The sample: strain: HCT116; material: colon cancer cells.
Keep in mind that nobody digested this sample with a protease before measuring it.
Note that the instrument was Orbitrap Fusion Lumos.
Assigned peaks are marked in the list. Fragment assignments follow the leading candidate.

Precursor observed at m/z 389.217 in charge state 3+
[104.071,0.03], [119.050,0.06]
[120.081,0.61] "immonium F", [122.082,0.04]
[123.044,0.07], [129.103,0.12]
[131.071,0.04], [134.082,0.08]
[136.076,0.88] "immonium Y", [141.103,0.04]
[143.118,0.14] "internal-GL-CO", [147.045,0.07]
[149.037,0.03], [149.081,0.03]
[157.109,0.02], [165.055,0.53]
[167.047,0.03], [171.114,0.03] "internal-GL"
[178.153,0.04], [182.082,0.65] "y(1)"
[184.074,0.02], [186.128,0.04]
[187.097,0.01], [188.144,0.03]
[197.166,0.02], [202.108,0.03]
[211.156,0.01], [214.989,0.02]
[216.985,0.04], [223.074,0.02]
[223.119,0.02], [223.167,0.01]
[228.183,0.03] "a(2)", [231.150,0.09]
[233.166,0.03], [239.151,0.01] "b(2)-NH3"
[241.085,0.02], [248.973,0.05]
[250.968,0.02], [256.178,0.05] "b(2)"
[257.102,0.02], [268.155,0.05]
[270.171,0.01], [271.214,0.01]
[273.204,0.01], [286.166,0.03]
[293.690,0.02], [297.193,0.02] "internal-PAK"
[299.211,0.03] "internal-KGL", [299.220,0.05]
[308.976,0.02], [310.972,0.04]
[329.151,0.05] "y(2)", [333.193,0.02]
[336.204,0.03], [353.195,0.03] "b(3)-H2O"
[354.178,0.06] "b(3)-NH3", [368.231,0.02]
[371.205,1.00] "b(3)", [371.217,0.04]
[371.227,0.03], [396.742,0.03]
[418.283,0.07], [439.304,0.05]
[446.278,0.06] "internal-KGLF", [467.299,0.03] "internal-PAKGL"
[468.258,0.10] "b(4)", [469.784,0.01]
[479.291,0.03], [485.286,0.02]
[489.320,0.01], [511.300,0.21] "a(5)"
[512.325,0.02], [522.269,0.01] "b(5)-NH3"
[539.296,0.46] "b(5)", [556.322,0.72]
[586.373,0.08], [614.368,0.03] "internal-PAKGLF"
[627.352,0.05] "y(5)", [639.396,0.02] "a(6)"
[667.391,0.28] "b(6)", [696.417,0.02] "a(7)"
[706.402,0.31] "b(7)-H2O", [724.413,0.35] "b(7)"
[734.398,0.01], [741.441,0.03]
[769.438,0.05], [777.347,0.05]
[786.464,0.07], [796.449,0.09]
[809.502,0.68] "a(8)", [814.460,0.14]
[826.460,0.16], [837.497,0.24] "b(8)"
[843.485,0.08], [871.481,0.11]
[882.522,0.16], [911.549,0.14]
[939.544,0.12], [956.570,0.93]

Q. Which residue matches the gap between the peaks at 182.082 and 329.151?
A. Subtraction gives 147.069, which matches the residue mass of phenylalanine (F) (147.068).

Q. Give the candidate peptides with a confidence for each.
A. RVDPAKGLFY
How sure: 0.99
Lower-ranked matches: none

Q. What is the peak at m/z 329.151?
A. At m/z 329.151: y(2), corresponding to the last 2 residues (FY), charge 1+.

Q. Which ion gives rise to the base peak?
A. That's b(3) at m/z 371.205, in other words the first 3 residues (RVD), charge 1+.

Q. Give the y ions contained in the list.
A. y1, y2 and y5.